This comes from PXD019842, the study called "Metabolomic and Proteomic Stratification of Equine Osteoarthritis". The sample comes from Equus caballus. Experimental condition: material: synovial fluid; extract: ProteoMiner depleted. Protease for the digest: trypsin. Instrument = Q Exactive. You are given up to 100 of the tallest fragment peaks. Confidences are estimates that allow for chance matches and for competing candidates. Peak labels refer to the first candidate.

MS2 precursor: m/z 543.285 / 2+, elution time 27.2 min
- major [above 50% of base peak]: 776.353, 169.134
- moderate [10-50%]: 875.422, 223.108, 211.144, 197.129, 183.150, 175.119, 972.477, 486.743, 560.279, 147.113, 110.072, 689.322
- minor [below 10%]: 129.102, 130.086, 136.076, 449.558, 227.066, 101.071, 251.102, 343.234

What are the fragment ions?
| m/z | ion |
|---|---|
| 175.119 | y1 +R |
| 560.279 | y4 +QQE |
| 689.322 | y5 +E |
| 776.353 | y6 +S |
| 875.422 | y7 +V |
| 972.477 | y8 +P |
| 486.743 | y8(2+) |
| 211.144 | b2 +LP |
| 183.150 | a2 |
| 169.134 | int PV-CO |
| 197.129 | int PV |
| 101.071 | immonium Q |

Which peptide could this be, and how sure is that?
LPVSEQQER
Confidence: almost certain, 99%
Other contenders: n/a

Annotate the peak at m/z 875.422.
The signal at m/z 875.422 corresponds to y7, namely the last 7 residues (VSEQQER), charge 1+.